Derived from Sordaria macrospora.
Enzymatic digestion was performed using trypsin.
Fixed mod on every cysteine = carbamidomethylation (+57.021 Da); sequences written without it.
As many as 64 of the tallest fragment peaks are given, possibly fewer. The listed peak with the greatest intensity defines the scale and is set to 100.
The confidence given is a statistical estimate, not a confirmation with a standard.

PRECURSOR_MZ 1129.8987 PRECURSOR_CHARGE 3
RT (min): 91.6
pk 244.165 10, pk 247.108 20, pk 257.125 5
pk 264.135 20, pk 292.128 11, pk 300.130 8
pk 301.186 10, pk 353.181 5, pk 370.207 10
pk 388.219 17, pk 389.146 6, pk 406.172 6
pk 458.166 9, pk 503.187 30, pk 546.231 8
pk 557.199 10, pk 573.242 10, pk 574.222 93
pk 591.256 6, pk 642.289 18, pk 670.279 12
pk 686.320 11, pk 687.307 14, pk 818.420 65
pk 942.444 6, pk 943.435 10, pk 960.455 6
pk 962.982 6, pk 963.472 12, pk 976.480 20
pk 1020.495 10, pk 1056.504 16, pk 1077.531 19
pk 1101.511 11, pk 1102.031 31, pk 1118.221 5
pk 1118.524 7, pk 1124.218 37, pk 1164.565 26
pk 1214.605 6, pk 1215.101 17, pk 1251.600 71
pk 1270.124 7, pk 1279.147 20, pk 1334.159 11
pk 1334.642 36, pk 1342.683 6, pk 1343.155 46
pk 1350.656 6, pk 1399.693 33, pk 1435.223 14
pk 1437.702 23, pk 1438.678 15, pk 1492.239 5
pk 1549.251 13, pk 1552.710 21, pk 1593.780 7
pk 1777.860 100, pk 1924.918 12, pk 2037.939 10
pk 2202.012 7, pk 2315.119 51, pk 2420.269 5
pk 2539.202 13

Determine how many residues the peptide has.
30 residues.

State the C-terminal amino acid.
Residue: lysine (K).

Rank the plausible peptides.
QYNNAIQQLLYNFPKDSVSSTGTPFWSGPK (secure)

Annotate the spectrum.
- 244.165: y(2) +PK
- 301.186: y(3) +G
- 388.219: y(4) +S
- 818.420: y(7) +PFW
- 976.480: y(9) +GT
- 1077.531: y(10) +T
- 1164.565: y(11) +S
- 1251.600: y(12) +S
- 1350.656: y(13) +V
- 1437.702: y(14) +S
- 1552.710: y(15) +D
- 1777.860: y(17) +PK
- 1924.918: y(18) +F
- 962.982: y(18)^2+
- 2202.012: y(20) +YN
- 1101.511: y(20)^2+
- 2315.119: y(21) +L
- 1214.605: y(22)^2+ +L
- 1342.683: y(24)^2+ +QQ
- 292.128: b(2) +QY
- 406.172: b(3) +N
- 591.256: b(5) +NA
- 960.455: b(8) +IQQ
- 1334.159: b(24)^2+
- 370.207: y(4)-18
- 2539.202: y(23)-17
- 1270.124: y(23)-17^2+
- 389.146: b(3)-17
- 503.187: b(4)-17
- 573.242: b(5)-18
- 574.222: b(5)-17
- 686.320: b(6)-18
- 687.307: b(6)-17
- 942.444: b(8)-18
- 943.435: b(8)-17
- 1056.504: b(9)-17
- 1593.780: b(13)-17
- 1492.239: b(26)-17^2+
- 264.135: a(2)
- 1124.218: parent-17^3+
- 257.125: internal QQ
- 300.130: internal NNA
- 1215.101: y(22)^2+ iso1